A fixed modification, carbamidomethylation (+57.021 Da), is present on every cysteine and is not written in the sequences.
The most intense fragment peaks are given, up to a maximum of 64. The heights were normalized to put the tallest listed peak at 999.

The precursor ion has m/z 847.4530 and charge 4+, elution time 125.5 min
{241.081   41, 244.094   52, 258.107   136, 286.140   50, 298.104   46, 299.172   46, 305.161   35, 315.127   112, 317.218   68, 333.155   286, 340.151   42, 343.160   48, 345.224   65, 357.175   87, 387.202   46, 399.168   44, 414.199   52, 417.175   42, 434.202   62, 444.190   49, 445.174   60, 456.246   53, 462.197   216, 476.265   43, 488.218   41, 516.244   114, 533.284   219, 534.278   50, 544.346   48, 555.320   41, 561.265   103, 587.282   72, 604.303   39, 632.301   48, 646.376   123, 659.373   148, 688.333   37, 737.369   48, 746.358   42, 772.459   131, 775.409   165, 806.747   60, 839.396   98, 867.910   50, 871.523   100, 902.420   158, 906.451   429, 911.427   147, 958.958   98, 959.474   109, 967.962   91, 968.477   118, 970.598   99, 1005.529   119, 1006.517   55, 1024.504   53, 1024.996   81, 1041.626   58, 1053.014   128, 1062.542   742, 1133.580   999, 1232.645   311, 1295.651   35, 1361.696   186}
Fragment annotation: 317.218 is y3 +IGK, 544.346 is y6 +GAV, 659.373 is y7 +N[Deamidated], 772.459 is y8 +L, 871.523 is y9 +V, 970.598 is y10 +V, 1041.626 is y11 +A, 746.358 is b14²⁺, 839.396 is b16²⁺ +GE, 867.910 is b17²⁺ +G, 911.427 is b18²⁺ +S, 967.962 is b19²⁺ +L, 1024.504 is b20²⁺ +I, 1053.014 is b21²⁺ +G, 476.265 is b5-H2O, 737.369 is b14-H2O²⁺, 902.420 is b18-H2O²⁺, 958.958 is b19-H2O²⁺, 244.094 is int. GEG, 286.140 is int. VGE, 299.172 is int. GIQ, 343.160 is int. VGEG, 357.175 is int. LN[Deamidated]GA
Candidates, best first:
- VSIGHQAMLHGCTVGEGSLIGIQAVVLN[Deamidated]GAVIGK [good, 90%]
Formula: C147H248N42O45S2
Precursor error: -0.6 ppm
Matched intensity: 25%
Bonds covered: 14 of 33
From protein: Carbonic anhydrase/acetyltransferase, isoleucine patch superfamily (paaY, Q1LPI1)
Location: 78-111
Protein's organism: Cupriavidus metallidurans
Neutral mass: 3385.783 Da
Stretches of unproven order: V1-V14, G15-E16, I22-Q23, G29-V31, I32-K34

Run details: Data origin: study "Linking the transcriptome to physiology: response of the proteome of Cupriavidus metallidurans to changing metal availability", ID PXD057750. Origin (species): Cupriavidus metallidurans CH34. Conditions of this sample: medium: Tris-buffered mineral salt medium with sodium gluconate. The peptides result from digestion with trypsin. Instrument: Orbitrap Exploris 480, HCD.